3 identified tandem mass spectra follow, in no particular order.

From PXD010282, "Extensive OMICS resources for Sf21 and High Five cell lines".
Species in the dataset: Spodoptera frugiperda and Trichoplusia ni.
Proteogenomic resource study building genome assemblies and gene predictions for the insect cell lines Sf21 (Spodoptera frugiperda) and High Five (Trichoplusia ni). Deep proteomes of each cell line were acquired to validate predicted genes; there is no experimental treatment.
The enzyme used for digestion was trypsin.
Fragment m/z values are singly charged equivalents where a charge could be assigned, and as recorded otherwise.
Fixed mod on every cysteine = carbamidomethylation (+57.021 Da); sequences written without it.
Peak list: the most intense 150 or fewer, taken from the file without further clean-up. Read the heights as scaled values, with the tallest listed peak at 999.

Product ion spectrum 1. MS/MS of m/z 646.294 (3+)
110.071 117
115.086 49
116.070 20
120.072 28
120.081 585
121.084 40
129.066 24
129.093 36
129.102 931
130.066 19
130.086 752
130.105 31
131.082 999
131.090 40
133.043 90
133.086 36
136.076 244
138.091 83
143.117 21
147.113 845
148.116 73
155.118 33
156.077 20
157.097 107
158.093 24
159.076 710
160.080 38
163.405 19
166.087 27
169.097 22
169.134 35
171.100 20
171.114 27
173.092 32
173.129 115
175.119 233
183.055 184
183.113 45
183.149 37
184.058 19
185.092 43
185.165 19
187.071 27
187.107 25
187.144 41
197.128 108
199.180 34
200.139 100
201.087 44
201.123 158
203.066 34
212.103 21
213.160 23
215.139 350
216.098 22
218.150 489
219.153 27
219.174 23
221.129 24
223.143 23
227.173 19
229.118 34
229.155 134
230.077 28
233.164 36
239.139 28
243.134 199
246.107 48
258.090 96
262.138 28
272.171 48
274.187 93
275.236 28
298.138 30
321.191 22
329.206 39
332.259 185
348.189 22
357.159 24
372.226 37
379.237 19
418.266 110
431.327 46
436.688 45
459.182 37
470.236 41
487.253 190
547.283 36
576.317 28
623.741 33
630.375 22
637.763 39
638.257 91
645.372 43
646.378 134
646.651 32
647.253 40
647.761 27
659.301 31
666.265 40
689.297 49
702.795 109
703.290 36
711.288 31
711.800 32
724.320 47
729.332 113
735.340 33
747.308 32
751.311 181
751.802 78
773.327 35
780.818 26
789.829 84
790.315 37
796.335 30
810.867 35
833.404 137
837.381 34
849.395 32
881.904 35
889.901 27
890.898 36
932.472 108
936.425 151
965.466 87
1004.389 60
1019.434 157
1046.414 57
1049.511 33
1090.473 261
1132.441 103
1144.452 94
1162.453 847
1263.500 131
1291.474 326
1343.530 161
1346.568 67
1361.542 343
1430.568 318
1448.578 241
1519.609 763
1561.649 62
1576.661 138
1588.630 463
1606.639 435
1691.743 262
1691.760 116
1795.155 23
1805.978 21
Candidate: SASPCVLFFDELDSIAK, carrying a calcium ion in place of two protons (+37.947 Da) at an undetermined site (fairly confident, 90%)
Annotated peaks: y1 at 147.113; y2 at 218.150; y4 at 418.266; y14 at 1691.760; y15++ at 889.901; b2 at 159.076; b3 at 246.107; b10 at 1162.453; b13 at 1519.609; b14 at 1606.639; y1-H2O at 129.102; y1-NH3 at 130.086; y2-H2O at 200.139; y2-NH3 at 201.123; y11-H2O++ at 659.301; y14-H2O++ at 837.381; b10-H2O at 1144.452; b14-H2O at 1588.630; a2 at 131.082; int(SP-CO) at 157.097; int(SP) at 185.092; int(VL-CO) at 185.165; int(DS) at 203.066; int(VL) at 213.160; int(EL-CO) at 215.139; int(LD) at 229.118; int(EL) at 243.134; int(PC) at 258.090; int(PCV) at 357.159; immonium F at 120.081; immonium C(cam) at 133.043; immonium F isotope at 121.084; y1-H2O isotope at 130.105; y1-NH3 isotope at 131.090; y1 isotope at 148.116; b2 isotope at 160.080; y2 isotope at 219.153

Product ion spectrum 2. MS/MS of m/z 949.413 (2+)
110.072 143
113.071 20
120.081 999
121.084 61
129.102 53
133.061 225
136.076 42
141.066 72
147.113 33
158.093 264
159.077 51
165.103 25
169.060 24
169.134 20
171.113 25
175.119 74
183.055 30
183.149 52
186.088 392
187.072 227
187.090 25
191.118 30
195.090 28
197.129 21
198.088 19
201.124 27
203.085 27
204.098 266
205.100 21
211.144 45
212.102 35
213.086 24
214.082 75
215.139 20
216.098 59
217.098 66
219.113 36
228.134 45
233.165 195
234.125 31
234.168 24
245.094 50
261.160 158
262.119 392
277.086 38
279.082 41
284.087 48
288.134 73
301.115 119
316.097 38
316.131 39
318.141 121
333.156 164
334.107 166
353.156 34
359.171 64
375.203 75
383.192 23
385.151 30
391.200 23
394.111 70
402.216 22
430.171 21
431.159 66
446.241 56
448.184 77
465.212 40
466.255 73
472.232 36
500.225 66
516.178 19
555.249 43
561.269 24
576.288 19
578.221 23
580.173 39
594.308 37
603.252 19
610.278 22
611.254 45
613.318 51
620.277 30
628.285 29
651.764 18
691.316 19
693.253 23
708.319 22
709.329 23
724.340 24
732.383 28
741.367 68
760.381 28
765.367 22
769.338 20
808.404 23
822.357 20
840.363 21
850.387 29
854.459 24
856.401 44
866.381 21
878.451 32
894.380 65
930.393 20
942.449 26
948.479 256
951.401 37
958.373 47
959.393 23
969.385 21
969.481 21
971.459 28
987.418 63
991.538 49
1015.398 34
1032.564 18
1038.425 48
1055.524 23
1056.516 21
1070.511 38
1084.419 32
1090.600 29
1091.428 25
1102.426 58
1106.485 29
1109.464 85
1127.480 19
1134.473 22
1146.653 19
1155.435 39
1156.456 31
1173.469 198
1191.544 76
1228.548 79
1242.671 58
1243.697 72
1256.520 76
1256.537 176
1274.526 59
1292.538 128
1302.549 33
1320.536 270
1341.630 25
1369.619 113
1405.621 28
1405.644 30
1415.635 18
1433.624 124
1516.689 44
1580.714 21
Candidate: GEM[Oxidation]MDLQHGSAFLFNAN (confident, 99%)
Annotated peaks: y1 at 133.061; y2 at 204.098; y3 at 318.141; y4 at 465.212; b2 at 187.072; b3 at 334.107; b5 at 580.173; b6 at 693.253; b8 at 958.373; b9 at 1015.398; b10 at 1102.426; b11 at 1173.469; b12 at 1320.536; b13 at 1433.624; y2-H2O at 186.088; y3-NH3 at 301.115; y4-NH3 at 448.184; y5-NH3 at 561.269; b2-H2O at 169.060; b3-H2O at 316.097; b5-CH4SO at 516.178; b8-CH4SO at 894.380; b9-CH4SO at 951.401; b10-H2O at 1084.419; b11-CH4SO at 1109.464; b12-CH4SO at 1256.537; b12-H2O++ at 651.764; b13-CH4SO at 1369.619; b14-CH4SO at 1516.689; a2 at 159.077; a12 at 1292.538; a13 at 1405.621; int(GSA-H2O) at 198.088; int(GSA) at 216.098; int(FNA) at 333.156; int(HGSA) at 353.156; int(LFN) at 375.203; int(M[Oxidation]MD) at 394.111; int(LFNA) at 446.241; immonium H at 110.072; immonium F at 120.081; immonium F isotope at 121.084; y2-H2O isotope at 187.090; y2 isotope at 205.100

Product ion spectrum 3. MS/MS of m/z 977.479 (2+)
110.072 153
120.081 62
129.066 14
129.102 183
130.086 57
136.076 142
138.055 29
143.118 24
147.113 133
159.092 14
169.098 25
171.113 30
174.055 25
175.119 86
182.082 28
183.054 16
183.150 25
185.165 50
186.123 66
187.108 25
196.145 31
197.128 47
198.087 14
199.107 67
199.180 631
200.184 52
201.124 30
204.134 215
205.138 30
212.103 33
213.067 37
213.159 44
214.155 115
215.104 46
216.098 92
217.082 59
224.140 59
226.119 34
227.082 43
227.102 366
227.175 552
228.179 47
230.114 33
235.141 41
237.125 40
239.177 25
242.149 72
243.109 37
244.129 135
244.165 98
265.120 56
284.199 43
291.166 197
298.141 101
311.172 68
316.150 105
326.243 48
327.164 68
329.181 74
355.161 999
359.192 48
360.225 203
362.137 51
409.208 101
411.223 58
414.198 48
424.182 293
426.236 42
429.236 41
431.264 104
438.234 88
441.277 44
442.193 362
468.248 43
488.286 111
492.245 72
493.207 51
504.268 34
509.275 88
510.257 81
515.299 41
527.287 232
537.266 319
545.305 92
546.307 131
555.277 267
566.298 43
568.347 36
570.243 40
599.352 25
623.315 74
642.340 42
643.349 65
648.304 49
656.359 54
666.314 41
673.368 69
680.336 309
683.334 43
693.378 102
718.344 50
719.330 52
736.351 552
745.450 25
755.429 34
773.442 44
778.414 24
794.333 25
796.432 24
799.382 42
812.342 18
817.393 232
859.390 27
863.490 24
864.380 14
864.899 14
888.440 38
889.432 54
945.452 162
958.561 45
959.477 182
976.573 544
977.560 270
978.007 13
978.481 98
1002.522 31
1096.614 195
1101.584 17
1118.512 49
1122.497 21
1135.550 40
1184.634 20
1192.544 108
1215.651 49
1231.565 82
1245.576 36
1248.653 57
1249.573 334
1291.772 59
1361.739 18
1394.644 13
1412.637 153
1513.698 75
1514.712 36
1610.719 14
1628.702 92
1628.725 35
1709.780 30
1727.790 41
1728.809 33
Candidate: IIVDTYGGW[Trp->Kynurenin]GAHGGGAFSGK (fairly confident, 90%)
Annotated peaks: y1 at 147.113; y2 at 204.134; y3 at 291.166; y4 at 438.234; y5 at 509.275; y6 at 566.298; y7 at 623.315; y8 at 680.336; y9 at 817.393; y10 at 888.440; y11 at 945.452; y13 at 1192.544; y14 at 1249.573; y15 at 1412.637; y16 at 1513.698; y17 at 1628.702; y18 at 1727.790; y18++ at 864.380; b2 at 227.175; b3 at 326.243; b4 at 441.277; b13++ at 666.314; y1-H2O at 129.102; y1-NH3 at 130.086; y2-H2O at 186.123; y2-NH3 at 187.108; y5-NH3 at 492.245; y9-H2O at 799.382; y12-NH3 at 1118.512; y14-H2O at 1231.565; y15-H2O at 1394.644; y17-H2O at 1610.719; y18-H2O at 1709.780; a2 at 199.180; int(GGGA) at 243.109; int(VDT-H2O) at 298.141; int(VDT) at 316.150; int(IVDT) at 429.236; immonium H at 110.072; immonium F at 120.081; immonium Y at 136.076; immonium W at 159.092; a2 isotope at 200.184; y2 isotope at 205.138; b2 isotope at 228.179; y16 isotope at 1514.712